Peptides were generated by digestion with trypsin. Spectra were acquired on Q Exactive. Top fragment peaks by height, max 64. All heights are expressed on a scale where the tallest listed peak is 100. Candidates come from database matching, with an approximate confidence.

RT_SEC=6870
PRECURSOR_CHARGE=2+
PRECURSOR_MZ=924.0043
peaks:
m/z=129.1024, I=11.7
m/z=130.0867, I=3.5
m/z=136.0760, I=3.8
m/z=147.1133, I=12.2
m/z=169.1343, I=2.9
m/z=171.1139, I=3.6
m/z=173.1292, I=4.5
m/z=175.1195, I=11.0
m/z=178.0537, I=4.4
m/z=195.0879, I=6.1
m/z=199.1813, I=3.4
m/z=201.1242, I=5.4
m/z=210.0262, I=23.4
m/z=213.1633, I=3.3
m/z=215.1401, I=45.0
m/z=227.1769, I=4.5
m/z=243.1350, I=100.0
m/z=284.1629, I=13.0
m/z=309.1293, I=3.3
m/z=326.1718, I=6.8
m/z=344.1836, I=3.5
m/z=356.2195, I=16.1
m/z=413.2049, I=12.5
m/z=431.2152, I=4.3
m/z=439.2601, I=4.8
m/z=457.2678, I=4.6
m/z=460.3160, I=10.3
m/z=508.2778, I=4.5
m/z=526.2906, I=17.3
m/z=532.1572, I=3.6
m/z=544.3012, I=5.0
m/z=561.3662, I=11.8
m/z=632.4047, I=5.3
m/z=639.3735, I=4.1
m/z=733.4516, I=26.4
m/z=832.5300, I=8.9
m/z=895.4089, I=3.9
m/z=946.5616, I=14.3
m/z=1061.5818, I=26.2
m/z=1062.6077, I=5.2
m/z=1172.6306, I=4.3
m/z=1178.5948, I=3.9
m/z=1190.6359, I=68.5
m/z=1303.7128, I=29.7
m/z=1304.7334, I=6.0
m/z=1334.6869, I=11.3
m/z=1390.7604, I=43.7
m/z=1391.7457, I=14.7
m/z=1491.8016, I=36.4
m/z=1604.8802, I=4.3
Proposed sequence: IEITSIEDNVTATSLLK
Confidence: 0.99
Modifications: none; Calculated monoisotopic mass: 1845.9935 Da; Precursor error: +0.3 ppm; Explained intensity: 80%; Bond coverage: 13 of 16; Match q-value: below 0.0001
Peak assignments:
243.1350 b2
1190.6359 y11
215.1401 a2
1390.7604 y13
1491.8016 y14
1303.7128 y12
733.4516 y7
1061.5818 y10
526.2906 b5-18
356.2195 b3
946.5616 y9
147.1133 y1
561.3662 y5
129.1024 y1-18
460.3160 y4
832.5300 y8
326.1718 EIT-18 internal
201.1242 SI internal
632.4047 y6
544.3012 b5
439.2601 b4-18
457.2678 b4
227.1769 LL internal
173.1292 SI-28 internal
431.2152 EITS internal
1172.6306 y11-18
1604.8802 y15
639.3735 b6-18
344.1836 EIT internal
130.0867 y1-17
199.1813 LL-28 internal